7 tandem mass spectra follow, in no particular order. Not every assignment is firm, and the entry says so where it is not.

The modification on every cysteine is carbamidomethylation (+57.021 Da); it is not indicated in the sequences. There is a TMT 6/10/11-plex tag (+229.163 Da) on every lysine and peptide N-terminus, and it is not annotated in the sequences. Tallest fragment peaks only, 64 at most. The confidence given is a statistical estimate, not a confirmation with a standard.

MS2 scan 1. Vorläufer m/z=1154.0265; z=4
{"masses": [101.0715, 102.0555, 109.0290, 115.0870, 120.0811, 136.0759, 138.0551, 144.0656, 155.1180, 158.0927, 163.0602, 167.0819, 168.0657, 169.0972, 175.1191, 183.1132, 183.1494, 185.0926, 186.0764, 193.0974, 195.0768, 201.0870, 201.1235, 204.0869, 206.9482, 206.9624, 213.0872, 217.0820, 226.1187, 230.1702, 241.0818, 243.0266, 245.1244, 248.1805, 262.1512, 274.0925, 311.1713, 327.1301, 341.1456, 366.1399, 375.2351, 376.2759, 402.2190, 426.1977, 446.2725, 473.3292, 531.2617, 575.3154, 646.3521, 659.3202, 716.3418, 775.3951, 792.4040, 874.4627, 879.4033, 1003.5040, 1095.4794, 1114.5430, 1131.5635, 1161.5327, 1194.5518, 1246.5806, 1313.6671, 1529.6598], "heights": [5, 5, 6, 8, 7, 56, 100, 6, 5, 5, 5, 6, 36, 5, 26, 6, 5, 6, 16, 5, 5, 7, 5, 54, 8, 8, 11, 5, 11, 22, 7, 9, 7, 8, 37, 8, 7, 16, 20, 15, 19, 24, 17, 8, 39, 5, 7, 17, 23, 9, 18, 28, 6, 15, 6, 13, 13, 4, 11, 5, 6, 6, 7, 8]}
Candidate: none found
Precursor neutral mass: 4612.077 Da

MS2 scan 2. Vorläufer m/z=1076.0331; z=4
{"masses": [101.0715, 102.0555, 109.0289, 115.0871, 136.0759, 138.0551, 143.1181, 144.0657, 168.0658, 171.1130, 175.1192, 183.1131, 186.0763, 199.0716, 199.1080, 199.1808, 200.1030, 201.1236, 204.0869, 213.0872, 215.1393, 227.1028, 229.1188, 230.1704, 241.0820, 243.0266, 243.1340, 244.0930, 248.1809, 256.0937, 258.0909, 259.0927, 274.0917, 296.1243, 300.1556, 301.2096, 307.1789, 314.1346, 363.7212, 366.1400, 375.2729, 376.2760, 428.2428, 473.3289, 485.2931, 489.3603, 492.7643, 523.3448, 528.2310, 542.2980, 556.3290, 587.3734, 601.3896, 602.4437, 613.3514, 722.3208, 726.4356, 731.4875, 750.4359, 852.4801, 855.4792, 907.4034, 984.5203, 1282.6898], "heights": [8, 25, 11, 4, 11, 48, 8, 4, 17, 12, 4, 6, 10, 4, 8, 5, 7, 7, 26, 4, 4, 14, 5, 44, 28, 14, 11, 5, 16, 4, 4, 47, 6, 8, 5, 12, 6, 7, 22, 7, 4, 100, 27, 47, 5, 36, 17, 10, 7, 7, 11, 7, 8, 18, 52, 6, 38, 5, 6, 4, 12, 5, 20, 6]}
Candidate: no reliable match
Precursor neutral mass: 4300.103 Da

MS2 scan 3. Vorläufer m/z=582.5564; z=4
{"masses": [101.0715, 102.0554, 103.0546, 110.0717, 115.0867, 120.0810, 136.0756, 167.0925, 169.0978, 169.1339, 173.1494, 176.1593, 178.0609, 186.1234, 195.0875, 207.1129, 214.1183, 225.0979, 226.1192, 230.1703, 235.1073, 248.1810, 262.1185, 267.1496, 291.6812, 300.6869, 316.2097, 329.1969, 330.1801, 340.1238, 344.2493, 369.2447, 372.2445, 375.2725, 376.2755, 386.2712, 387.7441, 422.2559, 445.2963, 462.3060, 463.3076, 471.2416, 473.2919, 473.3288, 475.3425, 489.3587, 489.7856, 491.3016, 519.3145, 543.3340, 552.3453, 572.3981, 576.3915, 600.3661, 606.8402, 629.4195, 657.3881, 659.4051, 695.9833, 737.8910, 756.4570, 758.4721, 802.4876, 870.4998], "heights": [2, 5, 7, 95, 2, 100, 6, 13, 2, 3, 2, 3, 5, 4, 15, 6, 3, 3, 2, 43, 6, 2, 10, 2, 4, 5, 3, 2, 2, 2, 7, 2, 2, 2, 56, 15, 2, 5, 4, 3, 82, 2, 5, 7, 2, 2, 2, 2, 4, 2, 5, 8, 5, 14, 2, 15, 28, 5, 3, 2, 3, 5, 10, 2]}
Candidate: RPS(+79.97)QNAISFFNVGHSK (leaning); RPSQNAIS(+79.97)FFNVGHSK (doubtful)
Protein's organism: Homo sapiens
Precursor neutral mass: 2326.196 Da
Fragment ions under the best match:
Q immonium 101.0715
H immonium 110.0717
F immonium 120.0810
int. GH-CO 167.0925
int. NV-CO 186.1234
int. GH 195.0875
int. SF-CO 207.1129
int. NV 214.1183
int. HS 225.0979
tag ion 230.1703
int. SF 235.1073
int. FN 262.1185
y3-H2O++ 291.6812
y3++ 300.6869
y4++ 329.1969
y1 376.2755
b1 386.2712
y2-H2O 445.2963
y2 463.3076
b7-H3PO4++ 489.7856
b3-H3PO4 552.3453
y3 600.3661
b9-H3PO4++ 606.8402
y4 657.3881
y5 756.4570
y6 870.4998

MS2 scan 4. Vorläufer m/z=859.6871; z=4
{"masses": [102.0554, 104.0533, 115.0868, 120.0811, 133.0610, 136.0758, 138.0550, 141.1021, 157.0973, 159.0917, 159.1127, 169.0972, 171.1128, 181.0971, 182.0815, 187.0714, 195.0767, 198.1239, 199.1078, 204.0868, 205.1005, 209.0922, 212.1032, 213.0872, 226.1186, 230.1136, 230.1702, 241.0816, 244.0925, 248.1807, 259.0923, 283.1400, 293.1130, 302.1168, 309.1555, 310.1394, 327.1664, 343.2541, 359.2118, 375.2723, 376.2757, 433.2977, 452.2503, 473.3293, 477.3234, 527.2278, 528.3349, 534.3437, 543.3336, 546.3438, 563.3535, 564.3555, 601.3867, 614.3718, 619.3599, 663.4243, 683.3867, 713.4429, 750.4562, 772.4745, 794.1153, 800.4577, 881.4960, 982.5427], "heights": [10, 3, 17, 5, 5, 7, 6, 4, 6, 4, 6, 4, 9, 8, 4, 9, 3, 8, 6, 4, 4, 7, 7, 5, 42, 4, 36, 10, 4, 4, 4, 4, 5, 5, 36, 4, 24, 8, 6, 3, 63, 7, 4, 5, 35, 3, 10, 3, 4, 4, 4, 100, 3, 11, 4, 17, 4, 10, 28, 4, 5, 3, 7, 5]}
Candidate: unidentified
Precursor neutral mass: 3434.719 Da

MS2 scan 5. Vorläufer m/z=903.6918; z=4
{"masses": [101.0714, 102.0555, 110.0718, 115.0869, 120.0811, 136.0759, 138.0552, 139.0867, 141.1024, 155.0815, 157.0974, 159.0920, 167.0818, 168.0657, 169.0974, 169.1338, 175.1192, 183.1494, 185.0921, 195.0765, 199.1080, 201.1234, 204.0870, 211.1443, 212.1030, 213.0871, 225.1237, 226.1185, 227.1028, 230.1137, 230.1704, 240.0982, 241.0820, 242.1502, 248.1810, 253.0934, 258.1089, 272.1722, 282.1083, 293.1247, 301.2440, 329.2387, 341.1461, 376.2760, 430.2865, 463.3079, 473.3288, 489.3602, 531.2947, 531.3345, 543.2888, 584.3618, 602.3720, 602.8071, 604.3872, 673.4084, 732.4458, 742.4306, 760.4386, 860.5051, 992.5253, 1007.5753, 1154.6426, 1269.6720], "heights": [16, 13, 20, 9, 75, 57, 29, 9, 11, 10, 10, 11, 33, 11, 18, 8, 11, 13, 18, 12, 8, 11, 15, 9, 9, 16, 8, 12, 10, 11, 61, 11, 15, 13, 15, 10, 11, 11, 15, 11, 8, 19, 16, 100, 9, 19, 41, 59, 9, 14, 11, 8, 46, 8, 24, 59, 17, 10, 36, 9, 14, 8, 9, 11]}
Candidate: unidentified
Precursor neutral mass: 3610.738 Da

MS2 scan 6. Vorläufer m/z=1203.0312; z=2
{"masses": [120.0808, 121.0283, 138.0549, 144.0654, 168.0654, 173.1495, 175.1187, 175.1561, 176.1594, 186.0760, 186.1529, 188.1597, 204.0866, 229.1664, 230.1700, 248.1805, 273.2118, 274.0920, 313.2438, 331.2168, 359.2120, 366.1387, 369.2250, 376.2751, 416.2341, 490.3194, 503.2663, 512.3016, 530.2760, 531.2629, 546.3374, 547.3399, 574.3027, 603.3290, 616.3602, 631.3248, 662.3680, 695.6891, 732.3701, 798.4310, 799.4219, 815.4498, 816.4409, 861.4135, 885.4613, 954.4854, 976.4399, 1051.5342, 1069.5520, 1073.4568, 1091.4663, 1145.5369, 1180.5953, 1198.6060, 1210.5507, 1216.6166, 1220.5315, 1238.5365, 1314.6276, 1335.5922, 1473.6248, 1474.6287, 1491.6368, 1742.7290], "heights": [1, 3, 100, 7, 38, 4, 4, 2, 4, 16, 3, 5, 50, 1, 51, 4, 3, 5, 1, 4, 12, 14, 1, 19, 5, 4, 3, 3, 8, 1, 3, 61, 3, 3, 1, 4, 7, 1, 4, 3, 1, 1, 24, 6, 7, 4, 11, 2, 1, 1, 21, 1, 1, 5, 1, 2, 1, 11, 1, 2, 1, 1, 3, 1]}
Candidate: unknown
Precursor neutral mass: 2404.048 Da

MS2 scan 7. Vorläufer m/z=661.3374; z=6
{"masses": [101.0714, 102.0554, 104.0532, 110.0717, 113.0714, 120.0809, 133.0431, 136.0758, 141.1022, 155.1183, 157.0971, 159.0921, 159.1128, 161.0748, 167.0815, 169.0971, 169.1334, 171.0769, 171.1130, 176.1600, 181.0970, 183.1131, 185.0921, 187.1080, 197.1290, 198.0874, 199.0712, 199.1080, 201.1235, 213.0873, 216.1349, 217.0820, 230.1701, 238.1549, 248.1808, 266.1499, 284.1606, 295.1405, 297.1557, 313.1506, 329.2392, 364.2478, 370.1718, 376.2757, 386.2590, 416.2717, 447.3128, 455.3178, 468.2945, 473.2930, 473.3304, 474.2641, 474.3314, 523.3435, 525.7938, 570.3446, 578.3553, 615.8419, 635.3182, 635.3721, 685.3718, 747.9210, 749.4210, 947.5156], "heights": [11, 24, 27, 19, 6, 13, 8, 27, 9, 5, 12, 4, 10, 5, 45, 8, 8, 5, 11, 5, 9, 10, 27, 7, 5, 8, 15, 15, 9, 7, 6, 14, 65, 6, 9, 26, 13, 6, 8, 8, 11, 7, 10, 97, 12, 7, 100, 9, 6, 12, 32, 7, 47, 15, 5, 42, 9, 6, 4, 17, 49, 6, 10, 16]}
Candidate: unknown
Precursor neutral mass: 3961.981 Da

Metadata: The biological material was derived from Homo sapiens. Cells digested with trypsin, TMT-labelled, phosphopeptide-enriched and fractionated; LC-MS/MS on a Q Exactive. Run on Q Exactive.